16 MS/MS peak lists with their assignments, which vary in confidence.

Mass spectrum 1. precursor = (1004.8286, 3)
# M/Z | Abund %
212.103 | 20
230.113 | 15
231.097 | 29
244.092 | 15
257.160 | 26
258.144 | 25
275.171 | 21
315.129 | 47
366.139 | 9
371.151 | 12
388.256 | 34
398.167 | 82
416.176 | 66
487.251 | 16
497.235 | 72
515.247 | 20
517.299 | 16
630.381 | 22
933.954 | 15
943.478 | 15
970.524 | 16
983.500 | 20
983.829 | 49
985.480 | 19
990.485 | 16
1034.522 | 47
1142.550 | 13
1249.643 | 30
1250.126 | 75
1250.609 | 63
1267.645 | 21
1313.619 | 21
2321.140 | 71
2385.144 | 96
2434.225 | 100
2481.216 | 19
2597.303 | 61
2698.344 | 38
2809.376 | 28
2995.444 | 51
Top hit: ADQTVLTEDEKKELENLAAM[Oxidation]DLELQK with a sodium ion in place of a proton (+21.982 Da); the site is not settled, low
Peak identities:
ion	m/z
y2	275.171
y3	388.256
y4	517.299
y5	630.381
y9	1034.522
y19²⁺	1142.550
y20	2385.144
y22	2597.303
y23	2698.344
b3	315.129
b4	416.176
b5	515.247
y2-H2O	257.160
y2-NH3	258.144
y9-CH4SO	970.524
y20-CH4SO	2321.140
y21-CH4SO	2434.225
y21-NH3	2481.216
y24-NH3	2809.376
b4-H2O	398.167
b5-H2O	497.235
a5	487.251
precursor-CH4SO³⁺	983.500
internal QT-H2O	212.103
internal QT	230.113
internal TE	231.097
internal DQ	244.092
precursor-CH4SO³⁺ 13C	983.829

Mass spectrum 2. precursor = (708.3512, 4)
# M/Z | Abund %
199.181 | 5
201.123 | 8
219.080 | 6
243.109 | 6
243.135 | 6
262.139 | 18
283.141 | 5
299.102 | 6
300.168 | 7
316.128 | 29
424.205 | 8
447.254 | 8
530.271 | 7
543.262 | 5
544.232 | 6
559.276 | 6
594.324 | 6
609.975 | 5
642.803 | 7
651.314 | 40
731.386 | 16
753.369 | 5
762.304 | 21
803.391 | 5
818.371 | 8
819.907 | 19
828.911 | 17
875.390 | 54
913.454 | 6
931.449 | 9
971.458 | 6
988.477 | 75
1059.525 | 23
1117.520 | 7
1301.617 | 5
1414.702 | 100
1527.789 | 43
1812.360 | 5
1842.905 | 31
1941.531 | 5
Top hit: [Carbamidomethyl]-SMGGKEDLIWELLNQAQEHFGKDK, very low; else SMGGK[Carbamidomethyl]EDLIWELLNQAQEHFGKDK, very low; else SMGGKE[Carbamidomethyl]DLIWELLNQAQEHFGKDK, very low; else SMGGKED[Carbamidomethyl]LIWELLNQAQEHFGKDK, very low
Peak identities (top candidate):
ion	m/z
y2	262.139
y4	447.254
y5	594.324
y6	731.386
y9	1059.525
y9²⁺	530.271
y11	1301.617
y11²⁺	651.314
y12	1414.702
y13	1527.789
y14²⁺	828.911
b7	762.304
b8	875.390
b9	988.477
b16	1842.905
y11-NH3²⁺	642.803
y14-H2O²⁺	819.907
b9-NH3	971.458
b16-NH3²⁺	913.454
internal NQ	243.109
internal EL	243.135
internal IW	300.168
internal WE	316.128

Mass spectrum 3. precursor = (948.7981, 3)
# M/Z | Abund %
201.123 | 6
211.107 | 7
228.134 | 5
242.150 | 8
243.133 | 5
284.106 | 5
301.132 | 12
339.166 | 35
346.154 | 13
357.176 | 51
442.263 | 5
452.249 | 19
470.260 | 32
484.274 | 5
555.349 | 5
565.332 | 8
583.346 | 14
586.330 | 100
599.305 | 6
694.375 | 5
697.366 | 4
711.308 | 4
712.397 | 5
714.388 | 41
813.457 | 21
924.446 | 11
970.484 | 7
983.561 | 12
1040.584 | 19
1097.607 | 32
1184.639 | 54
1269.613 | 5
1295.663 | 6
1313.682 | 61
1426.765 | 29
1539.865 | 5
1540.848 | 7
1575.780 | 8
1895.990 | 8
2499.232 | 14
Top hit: C[Carbamidomethyl]K[Carbamidomethyl]PVNTFVHEPLVDVQNVC[Carbamidomethyl]FQEK, very low; else [Carbamidomethyl]-C[Carbamidomethyl]KPVNTFVHEPLVDVQNVC[Carbamidomethyl]FQEK, very low
Peak identities (top candidate):
ion	m/z
y5	711.308
y13	1575.780
y21	2499.232
b2	346.154
b10	1269.613

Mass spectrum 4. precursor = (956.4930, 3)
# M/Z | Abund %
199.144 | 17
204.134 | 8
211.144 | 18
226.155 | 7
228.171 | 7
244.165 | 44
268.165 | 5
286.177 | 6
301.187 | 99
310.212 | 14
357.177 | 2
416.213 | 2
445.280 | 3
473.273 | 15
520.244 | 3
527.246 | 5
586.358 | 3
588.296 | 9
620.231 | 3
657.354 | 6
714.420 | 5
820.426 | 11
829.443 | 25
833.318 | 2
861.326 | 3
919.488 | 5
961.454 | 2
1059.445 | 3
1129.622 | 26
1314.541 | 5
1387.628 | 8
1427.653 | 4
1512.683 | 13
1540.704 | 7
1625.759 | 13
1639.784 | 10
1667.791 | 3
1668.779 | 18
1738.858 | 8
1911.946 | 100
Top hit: VVSMDENFHPLNELIPLVYIQD[Carbamidomethyl]PK, very low; else VVSMDENFHPLNELIPLVYIQDPK[Carbamidomethyl], very low
Peak identities (top candidate):
ion	m/z
y2	244.165
y3	416.213
y5	657.354
y6	820.426
y7	919.488
y9	1129.622
b2	199.144
b3	286.177
b9	1059.445
b13	1512.683
b14	1625.759
b15	1738.858
y2-H2O	226.155
y4-NH3	527.246
b3-H2O	268.165
internal PLV	310.212
internal LNE	357.177
internal PLVY	473.273
internal PLVYI	586.358
internal PLVYIQ	714.420

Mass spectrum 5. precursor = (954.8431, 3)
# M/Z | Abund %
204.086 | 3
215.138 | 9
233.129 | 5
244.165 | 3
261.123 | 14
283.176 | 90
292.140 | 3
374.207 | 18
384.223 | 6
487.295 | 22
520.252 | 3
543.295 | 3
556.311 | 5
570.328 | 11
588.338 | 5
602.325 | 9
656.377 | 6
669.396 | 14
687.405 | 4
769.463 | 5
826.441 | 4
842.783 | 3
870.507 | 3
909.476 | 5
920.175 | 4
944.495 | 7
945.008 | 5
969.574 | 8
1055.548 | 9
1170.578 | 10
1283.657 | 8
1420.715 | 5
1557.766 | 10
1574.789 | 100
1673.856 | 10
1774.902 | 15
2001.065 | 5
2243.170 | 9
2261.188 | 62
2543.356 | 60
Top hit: unassigned

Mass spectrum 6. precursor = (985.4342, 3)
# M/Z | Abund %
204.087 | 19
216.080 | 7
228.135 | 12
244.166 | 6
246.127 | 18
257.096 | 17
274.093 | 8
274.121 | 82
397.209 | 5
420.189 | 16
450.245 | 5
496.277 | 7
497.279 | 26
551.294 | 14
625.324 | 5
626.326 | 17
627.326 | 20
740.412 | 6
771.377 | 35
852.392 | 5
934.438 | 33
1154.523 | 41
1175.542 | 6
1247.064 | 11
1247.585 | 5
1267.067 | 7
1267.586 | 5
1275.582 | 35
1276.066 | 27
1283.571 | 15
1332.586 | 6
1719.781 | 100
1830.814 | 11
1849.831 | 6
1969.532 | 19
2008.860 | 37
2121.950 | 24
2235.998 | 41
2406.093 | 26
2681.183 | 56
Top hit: LC[Carbamidomethyl]MGSGLNLC[Carbamidomethyl]EPN[Ammonia-loss]NKEGYYGYTGAFR, very low; else LC[Carbamidomethyl]MGSGLNLC[Carbamidomethyl]EPNN[Ammonia-loss]KEGYYGYTGAFR, very low
Peak identities (top candidate):
ion	m/z
y4	450.245
y5	551.294
y7	771.377
y8	934.438
y10	1154.523
y11	1283.571
y15	1719.781
y17	2008.860
y18	2121.950
y19	2235.998
y21	2406.093
y22²⁺	1247.064
y23²⁺	1275.582
y24	2681.183
b2	274.121
b12	1332.586
y16-H2O	1830.814
y23-NH3²⁺	1267.067
a2	246.127
internal LN	228.135

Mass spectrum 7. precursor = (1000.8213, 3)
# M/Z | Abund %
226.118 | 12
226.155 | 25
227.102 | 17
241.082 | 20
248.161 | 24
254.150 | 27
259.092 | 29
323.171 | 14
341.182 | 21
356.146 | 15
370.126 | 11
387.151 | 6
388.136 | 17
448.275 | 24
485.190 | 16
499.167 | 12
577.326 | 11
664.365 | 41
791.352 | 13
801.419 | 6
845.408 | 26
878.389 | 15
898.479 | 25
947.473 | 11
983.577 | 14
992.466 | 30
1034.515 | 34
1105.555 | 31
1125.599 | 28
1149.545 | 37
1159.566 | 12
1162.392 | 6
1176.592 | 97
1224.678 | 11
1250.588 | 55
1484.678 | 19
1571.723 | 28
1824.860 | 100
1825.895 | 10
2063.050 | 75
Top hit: [Carbamidomethyl]-KLSENTDFLAPGVSSFTDSNQQESITK, low; else K[Carbamidomethyl]LSENTDFLAPGVSSFTDSNQQESITK, very low
Peak identities (top candidate):
ion	m/z
y2	248.161
y4	448.275
y5	577.326
y8	947.473
y9	1034.515
y10	1149.545
y11	1250.588
y13	1484.678
y14	1571.723
y17	1824.860
b7	845.408
b8	992.466
b9	1105.555
b10	1176.592
b10-NH3	1159.566
internal APG	226.118
internal PGV	254.150
internal PGVS	341.182

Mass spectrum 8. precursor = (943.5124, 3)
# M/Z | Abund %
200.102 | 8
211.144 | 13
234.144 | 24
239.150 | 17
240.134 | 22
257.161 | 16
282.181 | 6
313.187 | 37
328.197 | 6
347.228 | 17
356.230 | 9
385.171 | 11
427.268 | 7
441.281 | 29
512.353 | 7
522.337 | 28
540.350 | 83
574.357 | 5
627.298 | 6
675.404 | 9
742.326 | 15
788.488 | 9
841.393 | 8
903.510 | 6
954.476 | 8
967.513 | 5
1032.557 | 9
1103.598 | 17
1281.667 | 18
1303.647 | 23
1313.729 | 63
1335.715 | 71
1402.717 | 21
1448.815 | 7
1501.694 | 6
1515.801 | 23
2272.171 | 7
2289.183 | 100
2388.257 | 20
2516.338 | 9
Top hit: no confident match

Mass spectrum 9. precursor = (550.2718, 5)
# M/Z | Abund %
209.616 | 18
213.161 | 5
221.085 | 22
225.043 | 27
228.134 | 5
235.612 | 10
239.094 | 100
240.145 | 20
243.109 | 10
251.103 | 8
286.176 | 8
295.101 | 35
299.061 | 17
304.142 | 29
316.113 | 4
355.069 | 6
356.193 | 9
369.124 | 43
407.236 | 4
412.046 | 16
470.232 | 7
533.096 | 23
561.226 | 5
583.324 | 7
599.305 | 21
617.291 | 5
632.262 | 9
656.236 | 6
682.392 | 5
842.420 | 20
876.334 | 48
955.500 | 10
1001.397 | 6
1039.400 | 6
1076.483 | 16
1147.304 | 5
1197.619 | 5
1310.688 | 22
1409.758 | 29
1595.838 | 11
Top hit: RM[Oxidation]PC[Carbamidomethyl]AEDYLSVVLNQLC[Carbamidomethyl]VLH[Carbamidomethyl]EK, low; else RM[Oxidation]PC[Carbamidomethyl]AEDYLSVVLNQLC[Carbamidomethyl]VLHE[Carbamidomethyl]K, very low
Peak identities (top candidate):
ion	m/z
y3	470.232
y4	583.324
y5	682.392
y5³⁺	228.134
y6	842.420
y7	955.500
y9	1197.619
y9²⁺	599.305
y10	1310.688
y11	1409.758
y13	1595.838
b2	304.142
b4	561.226
b5	632.262
b7	876.334
b8	1039.400
b2-CH4SO	240.145
internal SVV	286.176
internal AED	316.113
internal LNQ	356.193

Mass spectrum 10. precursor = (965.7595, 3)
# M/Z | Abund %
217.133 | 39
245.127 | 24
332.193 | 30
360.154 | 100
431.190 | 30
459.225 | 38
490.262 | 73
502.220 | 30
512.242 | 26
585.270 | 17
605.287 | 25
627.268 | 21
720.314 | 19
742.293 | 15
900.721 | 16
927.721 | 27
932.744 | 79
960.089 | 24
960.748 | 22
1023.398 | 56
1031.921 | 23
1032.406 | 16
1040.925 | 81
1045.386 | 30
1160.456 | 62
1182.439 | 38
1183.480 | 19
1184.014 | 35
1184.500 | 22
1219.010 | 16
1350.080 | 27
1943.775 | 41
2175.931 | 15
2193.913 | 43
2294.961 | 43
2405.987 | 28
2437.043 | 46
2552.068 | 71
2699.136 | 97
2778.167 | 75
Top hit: VPFDAATLHTSTAMAAQHGMDDDGTGQK with a sodium ion in place of a proton (+21.982 Da); the site is not settled, low
Peak identities:
ion	m/z
y3	332.193
y5	490.262
y6	605.287
y7	720.314
y10	1045.386
y11	1182.439
y19	1943.775
y20²⁺	1040.925
y21	2193.913
y22	2294.961
y24	2437.043
y24²⁺	1219.010
y25	2552.068
y26	2699.136
y26²⁺	1350.080
b4	459.225
b21	2175.931
b23	2405.987
y20-H2O²⁺	1031.921
y20-NH3²⁺	1032.406
y27-H2O	2778.167
b5-H2O	512.242
precursor-NH3³⁺	960.089
internal PF-CO	217.133
internal PF	245.127
internal PFD	360.154
internal PFDA	431.190

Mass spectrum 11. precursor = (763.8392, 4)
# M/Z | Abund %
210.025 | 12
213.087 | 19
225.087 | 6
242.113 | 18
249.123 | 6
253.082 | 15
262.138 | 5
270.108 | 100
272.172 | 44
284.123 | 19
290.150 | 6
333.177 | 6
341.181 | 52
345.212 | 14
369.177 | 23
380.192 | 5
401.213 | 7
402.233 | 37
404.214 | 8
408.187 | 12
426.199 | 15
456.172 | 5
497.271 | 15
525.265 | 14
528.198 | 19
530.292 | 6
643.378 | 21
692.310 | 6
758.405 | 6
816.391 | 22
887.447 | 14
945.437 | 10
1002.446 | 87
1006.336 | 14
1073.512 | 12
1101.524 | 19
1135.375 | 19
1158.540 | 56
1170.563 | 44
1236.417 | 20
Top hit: no confident match

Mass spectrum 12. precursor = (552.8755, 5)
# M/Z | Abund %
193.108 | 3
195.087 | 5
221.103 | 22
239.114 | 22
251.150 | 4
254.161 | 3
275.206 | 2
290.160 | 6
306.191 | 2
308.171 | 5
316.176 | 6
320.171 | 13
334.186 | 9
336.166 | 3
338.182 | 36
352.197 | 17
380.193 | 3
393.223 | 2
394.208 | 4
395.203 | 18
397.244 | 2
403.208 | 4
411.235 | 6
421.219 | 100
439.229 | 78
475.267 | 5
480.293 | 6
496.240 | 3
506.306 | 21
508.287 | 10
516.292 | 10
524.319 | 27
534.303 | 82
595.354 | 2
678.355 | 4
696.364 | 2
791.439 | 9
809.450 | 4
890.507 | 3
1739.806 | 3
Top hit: LVRPEVD[Dehydrated]VMC[Carbamidomethyl]TAFHDNEETFLKK, very low
Peak identities:
ion	m/z
y2	275.206
y14	1739.806
b5	595.354
b7	791.439
b8	890.507

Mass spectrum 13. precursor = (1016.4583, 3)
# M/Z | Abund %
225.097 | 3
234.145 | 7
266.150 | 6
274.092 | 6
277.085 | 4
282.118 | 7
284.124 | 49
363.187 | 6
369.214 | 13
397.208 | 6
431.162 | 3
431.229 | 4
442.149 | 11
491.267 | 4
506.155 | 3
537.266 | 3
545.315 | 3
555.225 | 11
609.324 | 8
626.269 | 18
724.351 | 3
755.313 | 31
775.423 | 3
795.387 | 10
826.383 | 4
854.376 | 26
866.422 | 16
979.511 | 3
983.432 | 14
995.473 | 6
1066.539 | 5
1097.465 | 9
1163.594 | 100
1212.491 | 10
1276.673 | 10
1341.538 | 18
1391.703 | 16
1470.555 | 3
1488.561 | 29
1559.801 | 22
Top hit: [Carbamidomethyl]-SHC[Carbamidomethyl]IAEVENDEM[Oxidation]PADLPSLAADFVESK, low; else SH[Carbamidomethyl]C[Carbamidomethyl]IAEVENDEM[Oxidation]PADLPSLAADFVESK, very low
Peak identities (top candidate):
ion	m/z
y2	234.145
y3	363.187
y5	609.324
y6	724.351
y7	795.387
y8	866.422
y9	979.511
y10	1066.539
y11	1163.594
y12	1276.673
y13	1391.703
y15	1559.801
b2	282.118
b3	442.149
b5	626.269
b6	755.313
b7	854.376
b8	983.432
b9	1097.465
b10	1212.491
b11	1341.538
b12	1488.561
b12-H2O	1470.555
a7	826.383
internal EM[Oxidation]	277.085
internal PAD	284.124
internal PSLA	369.214
internal PADL	397.208
internal M[Oxidation]PAD	431.162
internal NDEM[Oxidation]	506.155

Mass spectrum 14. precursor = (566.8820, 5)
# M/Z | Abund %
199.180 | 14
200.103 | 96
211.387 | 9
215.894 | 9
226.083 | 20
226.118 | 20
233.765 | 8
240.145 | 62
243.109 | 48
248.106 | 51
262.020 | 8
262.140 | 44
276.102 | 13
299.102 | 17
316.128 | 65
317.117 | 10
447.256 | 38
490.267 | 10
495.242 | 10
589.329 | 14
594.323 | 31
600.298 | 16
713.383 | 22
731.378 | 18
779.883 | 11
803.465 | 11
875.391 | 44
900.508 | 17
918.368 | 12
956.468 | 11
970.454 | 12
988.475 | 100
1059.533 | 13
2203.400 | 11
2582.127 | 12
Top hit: [Carbamidomethyl]-SMGGKEDLIWELLNQAQEHFGKDK, very low
Peak identities:
ion	m/z
y2	262.140
y4	447.256
y5	594.323
y6	731.378
y9	1059.533
b2	276.102
b8	875.391
b9	988.475
y6-H2O	713.383
b9-H2O	970.454
a2	248.106
internal QA	200.103
internal NQ	243.109
internal WE	316.128

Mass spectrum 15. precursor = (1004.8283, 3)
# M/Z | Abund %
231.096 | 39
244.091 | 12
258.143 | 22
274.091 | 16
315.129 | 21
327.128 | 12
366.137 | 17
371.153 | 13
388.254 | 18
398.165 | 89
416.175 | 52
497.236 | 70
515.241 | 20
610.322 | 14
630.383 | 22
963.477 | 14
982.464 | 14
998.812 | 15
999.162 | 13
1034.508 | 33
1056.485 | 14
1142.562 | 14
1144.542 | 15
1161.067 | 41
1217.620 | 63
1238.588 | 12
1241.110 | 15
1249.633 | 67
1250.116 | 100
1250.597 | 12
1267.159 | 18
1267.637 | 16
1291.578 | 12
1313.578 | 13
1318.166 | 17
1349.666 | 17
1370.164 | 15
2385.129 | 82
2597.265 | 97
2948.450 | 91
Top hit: ADQTVLTEDEKKELENLAAM[Oxidation]DLELQK with a sodium ion in place of a proton (+21.982 Da) (unlocalised), low
Peak identities:
ion	m/z
y3	388.254
y5	630.383
y8	963.477
y9	1034.508
y19²⁺	1142.562
y20	2385.129
y21²⁺	1249.633
y22	2597.265
y23²⁺	1349.666
b3	315.129
b4	416.175
b5	515.241
y2-NH3	258.143
y21-CH4SO²⁺	1217.620
y21-NH3²⁺	1241.110
b4-H2O	398.165
b5-H2O	497.236
b6-H2O	610.322
precursor-H2O³⁺	998.812
precursor-NH3³⁺	999.162
internal TE	231.096
internal DQ	244.091

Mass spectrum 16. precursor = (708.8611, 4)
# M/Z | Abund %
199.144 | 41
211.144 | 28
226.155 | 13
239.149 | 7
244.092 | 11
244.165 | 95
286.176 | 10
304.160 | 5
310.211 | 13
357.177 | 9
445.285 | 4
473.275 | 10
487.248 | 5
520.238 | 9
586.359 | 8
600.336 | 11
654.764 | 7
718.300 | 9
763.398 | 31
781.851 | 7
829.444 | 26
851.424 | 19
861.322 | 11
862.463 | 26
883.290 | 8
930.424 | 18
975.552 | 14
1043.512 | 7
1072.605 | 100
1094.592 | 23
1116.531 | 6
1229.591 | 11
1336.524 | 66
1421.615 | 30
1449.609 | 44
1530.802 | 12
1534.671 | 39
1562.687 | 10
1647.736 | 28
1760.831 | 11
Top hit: VVSMDENFHPLNELIPLVYIQDPK + a sodium ion in place of a proton (+21.982 Da) (site open), low
Peak identities:
ion	m/z
y2	244.165
y4	487.248
y5	600.336
y6	763.398
y7	862.463
y8	975.552
y9	1072.605
b2	199.144
b3	286.176
b13	1534.671
b14	1647.736
b15	1760.831
y2-H2O	226.155
internal PL	211.144
internal EN	244.092
internal PLV	310.211
internal LNE	357.177
internal PLVY	473.275
internal YIQD	520.238
internal PLVYI	586.359

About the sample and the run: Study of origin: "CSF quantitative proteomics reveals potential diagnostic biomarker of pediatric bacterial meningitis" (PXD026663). The sample is from Homo sapiens. Proteolysis was carried out with trypsin. The mass spectrometer was Q Exactive. These are deconvoluted peaks, so an ion of higher charge, the precursor included, can appear at its 1+ m/z.